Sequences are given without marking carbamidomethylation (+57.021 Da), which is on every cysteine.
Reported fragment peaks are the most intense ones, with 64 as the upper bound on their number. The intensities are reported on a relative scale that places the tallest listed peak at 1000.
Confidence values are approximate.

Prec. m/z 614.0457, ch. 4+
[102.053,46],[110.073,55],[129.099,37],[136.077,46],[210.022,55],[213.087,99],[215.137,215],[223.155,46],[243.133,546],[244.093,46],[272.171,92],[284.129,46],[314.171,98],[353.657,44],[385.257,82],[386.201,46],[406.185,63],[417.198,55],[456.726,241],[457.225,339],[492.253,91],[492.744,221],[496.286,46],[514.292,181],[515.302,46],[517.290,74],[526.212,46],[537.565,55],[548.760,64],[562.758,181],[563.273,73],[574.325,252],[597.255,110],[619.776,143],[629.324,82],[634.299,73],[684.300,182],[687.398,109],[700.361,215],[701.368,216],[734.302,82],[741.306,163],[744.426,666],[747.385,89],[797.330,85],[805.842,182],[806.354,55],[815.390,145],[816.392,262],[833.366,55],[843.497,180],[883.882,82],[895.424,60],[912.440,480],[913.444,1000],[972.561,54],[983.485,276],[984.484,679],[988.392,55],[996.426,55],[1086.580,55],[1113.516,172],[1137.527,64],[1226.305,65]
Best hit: HIDCAHVYQNENEVGLGLQEK
Match probability: 0.99
Modified residues: only the fixed ones
Theoretical neutral mass: 2452.1441 Da
Precursor mass error: +3.9 ppm
Neutral mass: 2452.154 Da
Matched peaks: 110.073 imm H, 136.077 imm Y, 223.155 a2, 386.201 y3-H2O, 517.290 y4, 526.212 b4, 537.565 b13 3+, 562.758 b9 2+, 574.325 y5, 597.255 b5, 619.776 b10 2+, 684.300 b11 2+, 687.398 y6, 734.302 b6, 741.306 b12 2+, 744.426 y7, 797.330 b13-NH3 2+, 805.842 b13 2+, 833.366 b7, 843.497 y8, 883.882 b15 2+, 996.426 b8, 1086.580 y10

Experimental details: Organism of origin: Sus scrofa domesticus. Sperm pellets extracted in urea/thiourea/CHAPS buffer, cleaned by 1D SDS-PAGE, in-gel trypsin digestion; nanoLC C18 180 min gradient on TripleTOF 5600, data-dependent acquisition for the spectral library and SWATH for quantification. Recorded for this sample: material: spermatozoa. Proteolysis: trypsin. Acquired on TripleTOF 5600.